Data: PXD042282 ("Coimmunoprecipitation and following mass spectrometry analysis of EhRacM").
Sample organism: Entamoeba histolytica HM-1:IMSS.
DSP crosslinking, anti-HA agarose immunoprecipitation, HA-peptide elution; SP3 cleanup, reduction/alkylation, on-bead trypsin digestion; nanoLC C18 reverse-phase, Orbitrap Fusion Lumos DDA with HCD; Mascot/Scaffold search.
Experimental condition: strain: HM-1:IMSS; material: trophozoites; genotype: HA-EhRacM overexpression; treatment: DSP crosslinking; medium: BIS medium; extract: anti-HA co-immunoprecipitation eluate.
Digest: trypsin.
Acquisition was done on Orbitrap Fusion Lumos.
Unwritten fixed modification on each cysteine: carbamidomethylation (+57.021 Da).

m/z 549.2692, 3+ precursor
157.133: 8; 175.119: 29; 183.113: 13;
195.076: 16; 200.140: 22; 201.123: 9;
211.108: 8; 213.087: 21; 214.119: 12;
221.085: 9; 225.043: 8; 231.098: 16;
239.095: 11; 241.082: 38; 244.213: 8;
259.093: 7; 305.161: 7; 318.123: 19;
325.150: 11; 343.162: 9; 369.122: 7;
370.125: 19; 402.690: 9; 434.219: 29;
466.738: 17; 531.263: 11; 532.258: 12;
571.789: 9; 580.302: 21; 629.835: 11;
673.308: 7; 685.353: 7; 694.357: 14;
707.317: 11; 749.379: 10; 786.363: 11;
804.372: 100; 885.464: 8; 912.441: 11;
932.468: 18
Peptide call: EEEVNIKPSENTEK (prob. 90%)
Calculated monoisotopic mass: 1644.7843 Da | Explained intensity: 54% | Backbone bonds with an ion: 6 of 13 | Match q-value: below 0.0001 | Source protein: AP-2 complex subunit alpha (EHI_045710, A0A8U0WPP0) | Neutral mass: 1644.786 Da
Peak identities: 804.37 -> y7, 241.08 -> b2-H2O, 580.30 -> y10++, 370.13 -> b3-H2O, 932.47 -> y8, 466.74 -> y8++, 231.10 -> a2, 694.36 -> y12++, 214.12 -> internal VN, 629.84 -> y11++, 786.36 -> y7-H2O, 325.15 -> internal EVN-H2O, 707.32 -> y6, 402.69 -> y7++, 571.79 -> y10-NH3++, 343.16 -> internal EVN, 685.35 -> y12-H2O++, 259.09 -> b2